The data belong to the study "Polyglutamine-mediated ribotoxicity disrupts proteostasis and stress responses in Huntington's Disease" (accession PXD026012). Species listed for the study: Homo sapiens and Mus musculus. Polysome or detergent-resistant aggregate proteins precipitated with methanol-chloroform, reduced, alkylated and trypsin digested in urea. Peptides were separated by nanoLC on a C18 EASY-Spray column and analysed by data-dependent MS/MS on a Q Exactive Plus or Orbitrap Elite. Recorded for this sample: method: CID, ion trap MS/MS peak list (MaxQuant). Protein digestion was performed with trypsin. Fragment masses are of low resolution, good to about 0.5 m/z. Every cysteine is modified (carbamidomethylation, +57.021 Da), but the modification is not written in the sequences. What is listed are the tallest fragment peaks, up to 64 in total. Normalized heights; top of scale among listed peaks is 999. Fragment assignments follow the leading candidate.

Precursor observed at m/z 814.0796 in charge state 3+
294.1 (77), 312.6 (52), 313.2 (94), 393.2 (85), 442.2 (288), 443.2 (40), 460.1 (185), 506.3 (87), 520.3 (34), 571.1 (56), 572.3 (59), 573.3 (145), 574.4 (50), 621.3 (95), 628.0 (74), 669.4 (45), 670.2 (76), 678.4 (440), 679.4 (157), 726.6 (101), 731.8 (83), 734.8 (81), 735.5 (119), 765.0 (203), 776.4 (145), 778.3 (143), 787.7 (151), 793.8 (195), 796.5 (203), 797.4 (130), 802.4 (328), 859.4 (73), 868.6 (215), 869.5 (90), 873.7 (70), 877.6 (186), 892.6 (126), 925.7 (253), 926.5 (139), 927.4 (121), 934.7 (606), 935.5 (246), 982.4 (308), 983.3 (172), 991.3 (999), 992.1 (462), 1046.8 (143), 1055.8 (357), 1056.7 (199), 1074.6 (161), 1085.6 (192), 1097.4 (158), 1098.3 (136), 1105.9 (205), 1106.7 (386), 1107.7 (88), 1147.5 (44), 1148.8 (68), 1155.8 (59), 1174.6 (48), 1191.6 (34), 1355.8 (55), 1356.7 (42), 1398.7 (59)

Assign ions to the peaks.
294.1  y2
393.2  y3
506.3  y4
621.3  y5
678.4  y6
892.6  y8
520.3  y9^2+
571.1  y10^2+
628.0  y11^2+
1355.8  y12
734.8  y13^2+
877.6  y16^2+
934.7  y17^2+
991.3  y18^2+
1055.8  y19^2+
1105.9  y20^2+
1155.8  y21^2+
460.1  b4
573.3  b5
859.4  b8
1085.6  b10
1147.5  b21^2+
868.6  y16-18^2+
925.7  y17-18^2+
313.2  b3-18
442.2  b4-18
443.2  b4-18 M+1
574.4  b5 M+1
679.4  y6 M+1
1356.7  y12 M+1

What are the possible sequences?
[Carbamyl]-SVTELNGDIITNTM[Oxidation]TLGDIVFK
P(correct): 0.85
Close rivals: none close

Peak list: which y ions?
y2, y3, y4, y5, y6, y8, y9, y10, y11, y12, y13, y16, y17, y18, y19, y20 and y21.